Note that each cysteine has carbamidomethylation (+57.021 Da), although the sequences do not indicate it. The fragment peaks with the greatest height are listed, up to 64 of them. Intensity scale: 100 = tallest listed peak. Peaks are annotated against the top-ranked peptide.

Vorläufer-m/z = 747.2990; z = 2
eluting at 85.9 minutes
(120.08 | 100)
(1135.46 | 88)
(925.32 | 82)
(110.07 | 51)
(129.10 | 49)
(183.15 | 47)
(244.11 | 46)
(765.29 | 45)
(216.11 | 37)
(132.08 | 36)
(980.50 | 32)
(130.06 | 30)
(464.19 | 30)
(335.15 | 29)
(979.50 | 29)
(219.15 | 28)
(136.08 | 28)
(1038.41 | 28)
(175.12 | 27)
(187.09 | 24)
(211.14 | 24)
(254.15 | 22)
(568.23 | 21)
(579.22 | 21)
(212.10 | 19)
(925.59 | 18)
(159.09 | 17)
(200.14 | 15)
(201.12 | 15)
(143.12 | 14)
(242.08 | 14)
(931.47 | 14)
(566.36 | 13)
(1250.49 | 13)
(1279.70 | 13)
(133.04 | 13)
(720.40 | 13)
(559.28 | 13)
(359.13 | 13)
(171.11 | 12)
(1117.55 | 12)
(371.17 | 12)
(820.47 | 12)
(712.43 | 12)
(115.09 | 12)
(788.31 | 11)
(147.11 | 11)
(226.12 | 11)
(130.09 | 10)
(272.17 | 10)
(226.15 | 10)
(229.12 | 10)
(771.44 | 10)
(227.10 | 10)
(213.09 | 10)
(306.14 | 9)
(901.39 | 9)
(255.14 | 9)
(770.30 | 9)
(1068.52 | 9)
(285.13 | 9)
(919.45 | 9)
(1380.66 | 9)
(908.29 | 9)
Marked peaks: 133.04 = imm(C(cam)), 159.09 = imm(W), 175.12 = y1, 216.11 = a2, 244.11 = b2, 335.15 = y2, 359.13 = b3, 371.17 = int(PLC), 464.19 = y3, 568.23 = y8^2, 579.22 = y4, 765.29 = y5, 908.29 = y6-NH3, 925.32 = y6, 1038.41 = y7, 1135.46 = y8, 1250.49 = y9
Rank 1: GWDPLCWDECR (0.99)
PTMs: only the fixed ones; Formula: C64H88N18O20S2; Monoisotopic mass: 1492.5864 Da; Precursor error: -2.0 ppm; Matched intensity: 37%; Precursor neutral mass: 1492.583 Da; Residues the ladder does not order: G1-W2

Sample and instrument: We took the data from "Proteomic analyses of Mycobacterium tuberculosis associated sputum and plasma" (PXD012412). The study covers Mycobacterium tuberculosis and Homo sapiens. Sample details: extract: FASP tryptic digest. The proteins had been digested by trypsin. How were the spectra acquired? On Q Exactive, using HCD.